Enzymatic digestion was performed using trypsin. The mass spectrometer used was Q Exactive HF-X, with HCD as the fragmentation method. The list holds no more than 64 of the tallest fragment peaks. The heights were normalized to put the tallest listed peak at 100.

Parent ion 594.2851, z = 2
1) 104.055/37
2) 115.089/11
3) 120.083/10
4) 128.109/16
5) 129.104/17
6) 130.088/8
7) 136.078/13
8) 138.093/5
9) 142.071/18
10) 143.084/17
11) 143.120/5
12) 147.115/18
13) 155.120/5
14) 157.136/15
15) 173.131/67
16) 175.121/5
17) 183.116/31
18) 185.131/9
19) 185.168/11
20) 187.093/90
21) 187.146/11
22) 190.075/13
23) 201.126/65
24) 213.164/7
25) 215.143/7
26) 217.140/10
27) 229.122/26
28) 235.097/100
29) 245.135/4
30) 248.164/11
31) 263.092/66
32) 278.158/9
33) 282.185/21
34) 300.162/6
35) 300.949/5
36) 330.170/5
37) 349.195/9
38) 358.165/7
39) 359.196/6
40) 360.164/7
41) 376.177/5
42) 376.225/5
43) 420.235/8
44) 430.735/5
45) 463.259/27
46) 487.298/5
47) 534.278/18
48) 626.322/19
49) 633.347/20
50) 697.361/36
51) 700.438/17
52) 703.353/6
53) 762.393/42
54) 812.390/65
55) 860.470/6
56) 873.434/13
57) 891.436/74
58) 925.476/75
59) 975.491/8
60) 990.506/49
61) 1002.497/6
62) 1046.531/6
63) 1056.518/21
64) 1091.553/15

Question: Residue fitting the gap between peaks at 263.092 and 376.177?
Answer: Taking the difference yields 113.085, in agreement with leucine or isoleucine (L/I), residue mass 113.084.

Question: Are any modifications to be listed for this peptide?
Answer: None to report.

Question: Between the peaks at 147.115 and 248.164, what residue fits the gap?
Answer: They sit 101.049 apart, and that matches threonine (T) (residue mass 101.048).

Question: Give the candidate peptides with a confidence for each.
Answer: MMLDAYSQTK
ID confidence: 0.99
Lower-ranked matches: none found

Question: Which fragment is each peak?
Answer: 147.115 y(1)+; 248.164 y(2)+; 376.225 y(3)+; 463.259 y(4)+; 626.322 y(5)+; 697.361 y(6)+; 812.390 y(7)+; 925.476 y(8)+; 1056.518 y(9)+; 263.092 b(2)+; 376.177 b(3)+; 129.104 y(1)-H2O+; 130.088 y(1)-NH3+; 359.196 y(3)-NH3+; 358.165 b(3)-H2O+; 235.097 a(2)+; 300.162 int LDA; 360.164 int MLD; 104.055 imm(M); 136.078 imm(Y)

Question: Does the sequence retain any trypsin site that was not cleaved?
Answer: No.